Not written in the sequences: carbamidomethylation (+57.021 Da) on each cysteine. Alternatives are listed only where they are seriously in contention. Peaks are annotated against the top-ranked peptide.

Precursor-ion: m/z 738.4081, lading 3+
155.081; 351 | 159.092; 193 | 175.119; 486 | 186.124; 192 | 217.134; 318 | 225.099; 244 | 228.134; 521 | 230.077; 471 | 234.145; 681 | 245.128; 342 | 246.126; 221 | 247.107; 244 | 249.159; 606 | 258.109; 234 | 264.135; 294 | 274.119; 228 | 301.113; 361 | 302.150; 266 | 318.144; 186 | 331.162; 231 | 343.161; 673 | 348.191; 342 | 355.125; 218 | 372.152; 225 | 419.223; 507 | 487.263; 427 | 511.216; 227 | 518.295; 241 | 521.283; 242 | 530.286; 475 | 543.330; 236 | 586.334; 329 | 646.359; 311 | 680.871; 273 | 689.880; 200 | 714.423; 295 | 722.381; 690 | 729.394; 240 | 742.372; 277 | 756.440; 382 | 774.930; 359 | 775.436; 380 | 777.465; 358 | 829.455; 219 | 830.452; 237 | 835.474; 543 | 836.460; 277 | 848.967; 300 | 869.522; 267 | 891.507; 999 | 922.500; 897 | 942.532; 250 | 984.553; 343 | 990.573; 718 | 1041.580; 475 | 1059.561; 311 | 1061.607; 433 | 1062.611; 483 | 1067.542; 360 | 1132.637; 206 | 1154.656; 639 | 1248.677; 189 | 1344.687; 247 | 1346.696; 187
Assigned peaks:
155.081	GP internal
186.124	b2
217.134	PF-CO internal
225.099	HS internal
228.134	LN internal
234.145	y2
245.128	PF internal
302.150	GPF internal
331.162	y3-NH3
348.191	y3
419.223	y4
518.295	y5
521.283	b10^2
530.286	y10^2
543.330	b5
646.359	b12^2
680.871	b13-H2O^2
689.880	b13^2
722.381	y7
729.394	y14^2
756.440	b7
774.930	b15^2
775.436	b15^2+i
835.474	y8
869.522	b8
922.500	y9
984.553	b9
1041.580	b10
1059.561	y10
1154.656	b11
1344.687	y13
Top candidate: KGPFLNVLN[Deamidated]GIHSLGFVANSK, high
Formula: C102H161N27O28
Organism: Dreissena polymorpha
Observed mass: 2212.202 Da

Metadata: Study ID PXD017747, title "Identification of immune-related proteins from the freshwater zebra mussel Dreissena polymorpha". The specimen is from Dreissena polymorpha. The enzyme used for digestion was trypsin. Data acquired on Q Exactive HF.